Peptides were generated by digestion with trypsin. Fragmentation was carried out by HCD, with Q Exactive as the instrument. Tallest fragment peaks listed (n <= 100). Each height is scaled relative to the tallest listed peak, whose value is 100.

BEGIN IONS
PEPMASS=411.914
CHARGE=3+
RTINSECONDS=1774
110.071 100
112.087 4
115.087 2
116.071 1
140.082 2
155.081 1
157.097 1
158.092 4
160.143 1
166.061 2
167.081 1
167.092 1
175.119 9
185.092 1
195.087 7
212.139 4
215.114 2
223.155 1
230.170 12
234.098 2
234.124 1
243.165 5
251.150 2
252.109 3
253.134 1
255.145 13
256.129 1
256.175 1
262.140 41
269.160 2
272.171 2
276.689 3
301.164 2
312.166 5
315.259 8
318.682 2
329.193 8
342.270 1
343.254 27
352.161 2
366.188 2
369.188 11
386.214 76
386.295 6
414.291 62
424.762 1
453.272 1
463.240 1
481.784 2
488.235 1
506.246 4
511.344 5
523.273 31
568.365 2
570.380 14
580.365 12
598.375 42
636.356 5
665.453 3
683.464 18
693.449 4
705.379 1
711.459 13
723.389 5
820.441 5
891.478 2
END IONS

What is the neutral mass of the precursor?
1232.720 Da, where the mass equals 3 times (m/z − 1.00728).

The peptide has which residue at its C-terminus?
It is arginine (R).

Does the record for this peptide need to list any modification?
Yes, the following: a TMT 6/10/11-plex tag on the N-terminus.

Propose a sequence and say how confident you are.
[+229.1629]-LAPSLHGGPR - secure, 99%

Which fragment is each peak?
110.071  imm. H
112.087  imm. R-17
155.081  int(GP)
157.097  int(PS-28)
158.092  y1-17
167.081  int(PS-18)
167.092  int(HG-28)
175.119  y1
185.092  int(PS)
195.087  int(HG)
223.155  int(LH-28)
230.170  tag ion
251.150  int(LH)
252.109  int(HGG)
255.145  y2-17
256.129  int(APS)
262.140  y5^2
272.171  y2
312.166  y3-17
315.259  a1
318.682  y6^2
329.193  y3
343.254  b1
369.188  y4-17
386.214  y4
386.295  a2
414.291  b2
424.762  b6^2
453.272  b7^2
481.784  b8^2
506.246  y5-17
511.344  b3
523.273  y5
570.380  a4
580.365  b4-18
598.375  b4
636.356  y6
683.464  a5
693.449  b5-18
705.379  y7-18
711.459  b5
723.389  y7
820.441  y8
891.478  y9

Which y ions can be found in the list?
y1, y2, y3, y4, y5, y6, y7, y8 and y9.